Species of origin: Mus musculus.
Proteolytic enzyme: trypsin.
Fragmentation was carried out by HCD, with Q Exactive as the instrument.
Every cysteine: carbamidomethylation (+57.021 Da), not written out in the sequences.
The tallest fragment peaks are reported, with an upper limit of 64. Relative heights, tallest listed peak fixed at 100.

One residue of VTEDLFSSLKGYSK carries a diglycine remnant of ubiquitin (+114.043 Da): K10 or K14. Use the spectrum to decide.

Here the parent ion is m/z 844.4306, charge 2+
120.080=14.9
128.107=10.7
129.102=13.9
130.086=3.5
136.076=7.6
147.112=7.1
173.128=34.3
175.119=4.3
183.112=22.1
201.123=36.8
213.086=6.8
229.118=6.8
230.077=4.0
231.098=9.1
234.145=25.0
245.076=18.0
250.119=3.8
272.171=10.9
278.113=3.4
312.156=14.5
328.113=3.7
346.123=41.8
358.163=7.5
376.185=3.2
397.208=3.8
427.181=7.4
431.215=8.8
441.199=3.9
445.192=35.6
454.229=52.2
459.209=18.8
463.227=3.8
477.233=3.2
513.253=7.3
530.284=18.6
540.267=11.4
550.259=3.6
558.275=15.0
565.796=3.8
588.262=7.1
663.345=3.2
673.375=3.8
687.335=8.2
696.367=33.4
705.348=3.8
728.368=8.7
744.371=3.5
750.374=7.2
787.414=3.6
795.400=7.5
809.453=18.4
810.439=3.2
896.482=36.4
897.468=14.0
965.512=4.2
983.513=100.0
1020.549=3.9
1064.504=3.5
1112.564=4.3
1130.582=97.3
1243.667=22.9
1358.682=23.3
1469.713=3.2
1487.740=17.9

The site is K10, and the peptide is written VTEDLFSSLK(gg)GYSK. Ion evidence (y1 at 147.112, y2 at 234.145 and y4 at 454.229) fits K10, not K14.

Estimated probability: 0.99
Peak assignments: 147.11 y1, 234.15 y2, 397.21 y3, 454.23 y4, 696.37 y5, 809.45 y6, 896.48 y7, 983.51 y8, 1130.58 y9, 565.80 y9(2+), 1243.67 y10, 1358.68 y11, 1487.74 y12, 744.37 y12(2+), 201.12 b2, 445.19 b4, 558.28 b5, 705.35 b6, 129.10 y1-H2O, 130.09 y1-NH3, 965.51 y8-H2O, 1112.56 y9-H2O, 1469.71 y12-H2O, 183.11 b2-H2O, 312.16 b3-H2O, 427.18 b4-H2O, 540.27 b5-H2O, 687.34 b6-H2O, 173.13 a2, 530.28 a5, 213.09 internal TE-H2O, 229.12 internal DL, 231.10 internal TE, 245.08 internal ED, 328.11 internal TED-H2O, 346.12 internal TED, 358.16 internal EDL, 376.19 internal DLF, 459.21 internal TEDL, 463.23 internal K(gg)GY, 550.26 internal K(gg)GYS, 120.08 immonium F, 136.08 immonium Y